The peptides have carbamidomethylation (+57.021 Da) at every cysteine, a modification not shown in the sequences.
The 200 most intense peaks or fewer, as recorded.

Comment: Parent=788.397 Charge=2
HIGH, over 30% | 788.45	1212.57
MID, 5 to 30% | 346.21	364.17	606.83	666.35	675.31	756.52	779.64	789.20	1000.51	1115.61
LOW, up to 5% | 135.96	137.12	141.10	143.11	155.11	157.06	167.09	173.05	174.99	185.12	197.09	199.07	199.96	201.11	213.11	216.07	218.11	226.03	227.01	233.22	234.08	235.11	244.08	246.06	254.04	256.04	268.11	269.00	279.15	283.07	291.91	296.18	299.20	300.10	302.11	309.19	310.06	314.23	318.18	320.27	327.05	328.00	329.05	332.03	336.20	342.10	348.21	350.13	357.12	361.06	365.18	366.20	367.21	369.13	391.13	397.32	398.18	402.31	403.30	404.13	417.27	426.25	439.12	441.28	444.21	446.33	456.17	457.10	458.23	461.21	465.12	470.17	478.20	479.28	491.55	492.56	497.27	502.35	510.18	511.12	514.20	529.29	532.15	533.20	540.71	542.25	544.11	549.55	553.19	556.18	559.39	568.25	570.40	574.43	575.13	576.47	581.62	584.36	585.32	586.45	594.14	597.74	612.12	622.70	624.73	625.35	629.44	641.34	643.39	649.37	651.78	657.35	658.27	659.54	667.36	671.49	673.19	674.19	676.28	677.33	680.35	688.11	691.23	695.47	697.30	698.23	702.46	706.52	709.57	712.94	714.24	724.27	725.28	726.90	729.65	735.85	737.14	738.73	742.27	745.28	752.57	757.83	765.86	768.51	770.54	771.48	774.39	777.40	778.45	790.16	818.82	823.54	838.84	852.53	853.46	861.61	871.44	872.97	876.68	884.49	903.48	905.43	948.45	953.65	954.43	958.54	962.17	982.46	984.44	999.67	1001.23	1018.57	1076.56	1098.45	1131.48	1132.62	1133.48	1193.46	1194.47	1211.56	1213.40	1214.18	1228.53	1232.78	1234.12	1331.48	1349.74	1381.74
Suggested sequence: LIHPDEDISLEER(+10)
Reliability: secure
Elemental formula: C61[13C]6H108N14[15N]4O25
Calculated mass: 1574.7816 Da
Share of listed intensity explained: 32%
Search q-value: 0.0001
Observed mass: 1574.779 Da
Residues whose order the peaks leave open: P4-D5, S9-E11
Matched peaks: 167.09: y1-H2O, 185.12: y1, 296.18: y2-H2O, 314.23: y2, 346.21: b3-H2O, 364.17: b3, 365.18: b3 isotope, 606.83: y10^2+, 625.35: y5-H2O, 643.39: y5, 666.35: y11-H2O^2+, 675.31: y11^2+, 756.52: y6, 779.64: parent-H2O^2+, 853.46: y7-H2O, 871.44: y7, 982.46: y8-H2O, 1000.51: y8, 1212.57: y10, 1213.40: y10 isotope, 1349.74: y11

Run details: Organism(s): Homo sapiens. The study maps the human mitochondrial TOM complex interactome and identifies TRABD as a new interactor. In this dataset, HEK293 cells were treated with TRABD siRNA or non-targeting siRNA, SILAC labelled, and lysates were mixed to measure the effect of TRABD knockdown on the cellular proteome, in four biological replicates with a label switch. Recorded for this sample: strain: HEK293 Flp-In T-REx; material: whole cell lysate; medium: SILAC DMEM high glucose with 10% dialyzed FBS; time: 72 h after siRNA transfection; silac mix: TRABD siRNA versus non-targeting siRNA. Peptides were generated by digestion with trypsin. Spectra were recorded on Orbitrap Ascend using HCD fragmentation. Expect fragment mass errors of up to 0.5 m/z.